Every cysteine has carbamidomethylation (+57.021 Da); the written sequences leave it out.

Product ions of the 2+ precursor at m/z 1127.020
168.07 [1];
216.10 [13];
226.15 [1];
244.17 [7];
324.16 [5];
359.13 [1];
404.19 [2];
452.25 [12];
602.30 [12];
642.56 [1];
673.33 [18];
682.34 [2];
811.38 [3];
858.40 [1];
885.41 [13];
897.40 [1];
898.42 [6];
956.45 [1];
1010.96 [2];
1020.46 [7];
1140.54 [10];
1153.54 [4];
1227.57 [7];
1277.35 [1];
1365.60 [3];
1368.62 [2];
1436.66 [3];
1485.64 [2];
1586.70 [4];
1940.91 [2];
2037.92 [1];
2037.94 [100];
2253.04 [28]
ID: SQPPEKTEESPSAPDAPTCPK [very strong]
Formula: C94H149N25O37S; Monoisotopic mass: 2252.0267 Da; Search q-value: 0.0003; Taxon: Homo sapiens; Neutral mass: 2252.025 Da; Order not fixed by the main ion series: S1-Q2, P4-K6, P11-S12, P14-D15, P17-T18, P20-K21
Matched peaks:
- 216.10: b2
- 226.15: y2-H2O
- 244.17: y2
- 324.16: internal PPE
- 404.19: y3
- 452.25: internal PPEK
- 602.30: y5
- 673.33: y6
- 682.34: internal PPEKTE
- 885.41: y8
- 956.45: y9
- 1010.96: y19-NH3++
- 1140.54: y11
- 1227.57: y12
- 1368.62: b13
- 1485.64: y14
- 1586.70: y15
- 1940.91: y18
- 2037.94: y19
- 2253.04: precursor

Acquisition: Taxonomy: Homo sapiens. Experimental condition: material: cerebrospinal fluid. enzyme=trypsin. Instrument of acquisition: Q Exactive. These are deconvoluted peaks, so an ion of higher charge, the precursor included, can appear at its 1+ m/z.